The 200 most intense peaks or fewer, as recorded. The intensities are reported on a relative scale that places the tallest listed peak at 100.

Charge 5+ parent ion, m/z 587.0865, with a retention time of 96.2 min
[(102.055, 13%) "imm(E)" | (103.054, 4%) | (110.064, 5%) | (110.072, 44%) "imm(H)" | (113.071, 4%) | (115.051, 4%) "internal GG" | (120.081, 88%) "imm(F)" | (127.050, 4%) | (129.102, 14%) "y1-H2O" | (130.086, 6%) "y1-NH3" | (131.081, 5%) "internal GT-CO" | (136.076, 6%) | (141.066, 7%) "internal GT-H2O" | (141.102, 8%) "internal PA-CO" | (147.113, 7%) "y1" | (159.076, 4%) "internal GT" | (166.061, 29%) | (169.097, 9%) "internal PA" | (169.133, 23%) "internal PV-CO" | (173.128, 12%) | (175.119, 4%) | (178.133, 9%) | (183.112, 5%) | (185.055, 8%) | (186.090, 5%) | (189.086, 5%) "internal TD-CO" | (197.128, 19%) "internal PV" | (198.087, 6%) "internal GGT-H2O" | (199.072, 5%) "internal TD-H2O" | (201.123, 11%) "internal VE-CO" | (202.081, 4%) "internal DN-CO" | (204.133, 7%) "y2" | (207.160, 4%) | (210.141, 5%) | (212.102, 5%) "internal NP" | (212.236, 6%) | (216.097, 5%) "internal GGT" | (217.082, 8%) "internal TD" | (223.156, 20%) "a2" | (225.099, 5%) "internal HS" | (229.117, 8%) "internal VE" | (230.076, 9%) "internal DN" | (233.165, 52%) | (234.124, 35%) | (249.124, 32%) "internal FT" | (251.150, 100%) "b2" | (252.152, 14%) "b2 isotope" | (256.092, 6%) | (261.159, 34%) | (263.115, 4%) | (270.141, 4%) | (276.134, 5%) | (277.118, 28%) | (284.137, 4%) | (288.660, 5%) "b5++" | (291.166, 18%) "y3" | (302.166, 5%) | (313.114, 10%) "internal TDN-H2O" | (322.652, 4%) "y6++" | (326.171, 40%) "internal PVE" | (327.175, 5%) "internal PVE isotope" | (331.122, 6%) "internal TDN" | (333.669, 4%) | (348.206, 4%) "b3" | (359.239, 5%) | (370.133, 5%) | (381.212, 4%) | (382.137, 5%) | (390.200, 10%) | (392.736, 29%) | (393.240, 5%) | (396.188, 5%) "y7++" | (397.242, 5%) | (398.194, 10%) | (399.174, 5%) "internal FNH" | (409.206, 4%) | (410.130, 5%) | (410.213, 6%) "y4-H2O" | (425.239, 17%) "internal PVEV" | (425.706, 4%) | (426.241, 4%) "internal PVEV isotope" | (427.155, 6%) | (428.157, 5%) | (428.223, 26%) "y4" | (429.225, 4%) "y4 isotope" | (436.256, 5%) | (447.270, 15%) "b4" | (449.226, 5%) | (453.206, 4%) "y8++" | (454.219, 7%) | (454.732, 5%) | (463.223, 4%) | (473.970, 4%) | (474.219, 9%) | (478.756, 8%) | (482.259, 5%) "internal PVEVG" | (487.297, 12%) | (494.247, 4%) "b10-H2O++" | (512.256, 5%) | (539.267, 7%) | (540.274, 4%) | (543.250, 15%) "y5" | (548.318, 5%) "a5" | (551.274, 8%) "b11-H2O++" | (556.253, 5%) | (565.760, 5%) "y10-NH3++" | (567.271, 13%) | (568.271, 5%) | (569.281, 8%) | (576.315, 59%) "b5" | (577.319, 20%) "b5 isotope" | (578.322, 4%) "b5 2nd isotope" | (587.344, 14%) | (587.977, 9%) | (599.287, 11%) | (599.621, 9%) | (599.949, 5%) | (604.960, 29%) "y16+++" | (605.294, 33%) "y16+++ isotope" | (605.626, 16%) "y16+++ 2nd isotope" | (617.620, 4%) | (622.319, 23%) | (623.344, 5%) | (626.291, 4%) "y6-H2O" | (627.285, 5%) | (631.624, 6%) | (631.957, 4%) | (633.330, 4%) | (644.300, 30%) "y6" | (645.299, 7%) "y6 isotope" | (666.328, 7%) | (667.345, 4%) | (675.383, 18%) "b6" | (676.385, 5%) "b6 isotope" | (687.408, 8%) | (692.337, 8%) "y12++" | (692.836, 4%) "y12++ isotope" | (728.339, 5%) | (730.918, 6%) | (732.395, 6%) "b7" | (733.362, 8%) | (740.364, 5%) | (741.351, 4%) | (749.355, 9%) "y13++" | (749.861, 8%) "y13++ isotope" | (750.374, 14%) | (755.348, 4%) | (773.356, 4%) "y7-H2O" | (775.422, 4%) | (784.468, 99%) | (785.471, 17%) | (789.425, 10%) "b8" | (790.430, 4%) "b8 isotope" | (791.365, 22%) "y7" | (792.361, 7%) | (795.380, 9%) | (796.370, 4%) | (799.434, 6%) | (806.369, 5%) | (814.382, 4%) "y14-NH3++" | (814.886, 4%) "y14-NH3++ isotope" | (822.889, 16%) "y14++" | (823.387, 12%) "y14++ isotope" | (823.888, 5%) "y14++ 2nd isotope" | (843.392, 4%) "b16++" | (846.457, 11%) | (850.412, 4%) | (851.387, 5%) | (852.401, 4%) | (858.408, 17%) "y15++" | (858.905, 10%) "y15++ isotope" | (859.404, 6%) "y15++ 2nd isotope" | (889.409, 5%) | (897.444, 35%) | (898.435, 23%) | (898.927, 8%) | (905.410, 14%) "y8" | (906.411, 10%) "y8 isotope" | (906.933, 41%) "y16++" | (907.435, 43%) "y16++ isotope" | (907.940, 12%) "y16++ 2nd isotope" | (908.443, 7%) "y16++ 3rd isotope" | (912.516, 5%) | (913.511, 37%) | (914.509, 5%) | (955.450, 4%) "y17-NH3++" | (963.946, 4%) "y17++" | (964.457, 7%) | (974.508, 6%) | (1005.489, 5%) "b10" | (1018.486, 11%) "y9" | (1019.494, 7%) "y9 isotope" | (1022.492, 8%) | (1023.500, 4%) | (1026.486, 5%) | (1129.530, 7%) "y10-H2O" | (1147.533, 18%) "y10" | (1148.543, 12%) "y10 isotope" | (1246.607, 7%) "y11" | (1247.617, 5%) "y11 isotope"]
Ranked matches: {"LHPVEVGGTDNPAFNHVELNFTDHSGK": 0.99}
PTMs: none
Chemical formula: C129H191N37O42
Theoretical neutral mass: 2930.3947 Da
Share of listed intensity explained: 57%
Bond coverage: 24 of 26
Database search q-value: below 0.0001
Source protein: Sodium-coupled monocarboxylate transporter 1 (Slc5a8, Q8BYF6)
Position in protein: 579-605
Precursor neutral mass: 2930.396 Da

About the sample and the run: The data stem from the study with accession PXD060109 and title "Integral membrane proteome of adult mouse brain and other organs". Sample organism: Mus musculus. Sample conditions: genotype: wild type; material: kidney; extract: integral membrane fraction (carbonate-extracted); time: adult. The digesting enzyme was trypsin.